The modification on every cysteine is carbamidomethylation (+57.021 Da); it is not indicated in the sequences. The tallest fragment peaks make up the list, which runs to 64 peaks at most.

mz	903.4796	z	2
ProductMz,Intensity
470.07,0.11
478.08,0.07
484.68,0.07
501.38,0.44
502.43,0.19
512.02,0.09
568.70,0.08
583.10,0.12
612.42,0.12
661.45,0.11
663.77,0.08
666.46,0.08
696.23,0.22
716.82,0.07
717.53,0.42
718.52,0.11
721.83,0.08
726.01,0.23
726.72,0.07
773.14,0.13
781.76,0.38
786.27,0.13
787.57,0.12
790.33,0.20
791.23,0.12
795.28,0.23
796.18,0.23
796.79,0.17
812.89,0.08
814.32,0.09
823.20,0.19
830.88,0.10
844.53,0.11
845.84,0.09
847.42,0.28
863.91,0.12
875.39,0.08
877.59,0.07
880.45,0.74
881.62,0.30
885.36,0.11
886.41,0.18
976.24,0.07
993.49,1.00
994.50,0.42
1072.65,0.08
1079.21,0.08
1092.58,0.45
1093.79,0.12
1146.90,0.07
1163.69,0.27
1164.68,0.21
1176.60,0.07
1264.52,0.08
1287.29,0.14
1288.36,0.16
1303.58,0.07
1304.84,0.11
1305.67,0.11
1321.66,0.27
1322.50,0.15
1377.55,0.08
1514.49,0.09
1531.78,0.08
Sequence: LLEEGTAVLYSEPEKK (prob. 0.99)
Modified residues: none | Chemical formula: C81H132N18O28 | Monoisotopic mass: 1804.9458 Da | Precursor error: -0.7 ppm | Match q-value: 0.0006 | Neutral mass: 1804.945 Da
Peak annotations:
- 501.38: y4
- 502.43: y4 M+1
- 612.42: y5-H2O
- 661.45: y12^2
- 716.82: y13-H2O^2
- 717.53: y6
- 718.52: y6 M+1
- 726.01: y13^2
- 790.33: y14^2
- 880.45: y7
- 881.62: y7 M+1
- 993.49: y8
- 994.50: y8 M+1
- 1072.65: b10-NH3
- 1092.58: y9
- 1163.69: y10
- 1164.68: y10 M+1
- 1176.60: b11
- 1303.58: y12-H2O
- 1305.67: b12
- 1321.66: y12
- 1322.50: y12 M+1
- 1531.78: b14

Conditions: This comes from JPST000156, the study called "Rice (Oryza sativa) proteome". The origin of the sample is Oryza sativa. Sample details: material: undifferentiated cultured cells; extract: tryptic digest. Peptides were generated by digestion with trypsin. Acquired on LTQ Orbitrap. MS2 resolution: low (0.5 m/z tolerance).